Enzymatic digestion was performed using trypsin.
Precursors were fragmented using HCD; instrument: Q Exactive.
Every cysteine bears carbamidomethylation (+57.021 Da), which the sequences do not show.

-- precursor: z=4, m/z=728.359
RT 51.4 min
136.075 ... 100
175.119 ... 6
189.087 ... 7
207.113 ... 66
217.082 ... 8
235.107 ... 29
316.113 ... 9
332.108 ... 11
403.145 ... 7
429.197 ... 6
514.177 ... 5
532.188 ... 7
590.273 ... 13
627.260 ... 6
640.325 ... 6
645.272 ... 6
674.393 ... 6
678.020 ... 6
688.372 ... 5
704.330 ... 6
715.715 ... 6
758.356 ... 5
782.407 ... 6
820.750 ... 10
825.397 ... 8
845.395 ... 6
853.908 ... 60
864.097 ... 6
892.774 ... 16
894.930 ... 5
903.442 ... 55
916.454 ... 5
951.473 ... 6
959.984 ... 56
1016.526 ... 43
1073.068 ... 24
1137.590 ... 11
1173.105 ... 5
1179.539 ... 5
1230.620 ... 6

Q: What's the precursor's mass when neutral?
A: Applying (m/z − 1.00728) × 4 yields 2909.407 Da.

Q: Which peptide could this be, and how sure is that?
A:
* YASEDAELLLVGNKLDCETDREITR (99%)

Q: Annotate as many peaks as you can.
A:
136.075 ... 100 immonium Y
175.119 ... 6 y1
189.087 ... 7 internal SE-CO
207.113 ... 66 a2
217.082 ... 8 internal SE
235.107 ... 29 b2
316.113 ... 9 internal EDA
332.108 ... 11 internal SED
403.145 ... 7 internal ASED
429.197 ... 6 internal DAEL
514.177 ... 5 unassigned
532.188 ... 7 unassigned
590.273 ... 13 y9²⁺
627.260 ... 6 unassigned
640.325 ... 6 y16³⁺
645.272 ... 6 unassigned
674.393 ... 6 y5
678.020 ... 6 y17³⁺
688.372 ... 5 unassigned
704.330 ... 6 y11²⁺
715.715 ... 6 y18³⁺
758.356 ... 5 unassigned
782.407 ... 6 y20³⁺
820.750 ... 10 y21³⁺
825.397 ... 8 y13²⁺
845.395 ... 6 y14-NH3²⁺
853.908 ... 60 y14²⁺
864.097 ... 6 unassigned
892.774 ... 16 y23³⁺
894.930 ... 5 y15-NH3²⁺
903.442 ... 55 y15²⁺
916.454 ... 5 y24³⁺
951.473 ... 6 y16-NH3²⁺
959.984 ... 56 y16²⁺
1016.526 ... 43 y17²⁺
1073.068 ... 24 y18²⁺
1137.590 ... 11 y19²⁺
1173.105 ... 5 y20²⁺
1179.539 ... 5 y9
1230.620 ... 6 y21²⁺

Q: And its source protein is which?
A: Ras-related protein Rab-12 (RAB12, Q6IQ22), residues 143 to 167.

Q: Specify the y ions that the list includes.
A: y1, y5, y9, y11, y13, y14, y15, y16, y17, y18, y19, y20, y21, y23 and y24.

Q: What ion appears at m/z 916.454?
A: What appears at m/z 916.454 is y24³⁺, namely the last 24 residues (ASEDAELLLVGNKLDCETDREITR), charge 3+.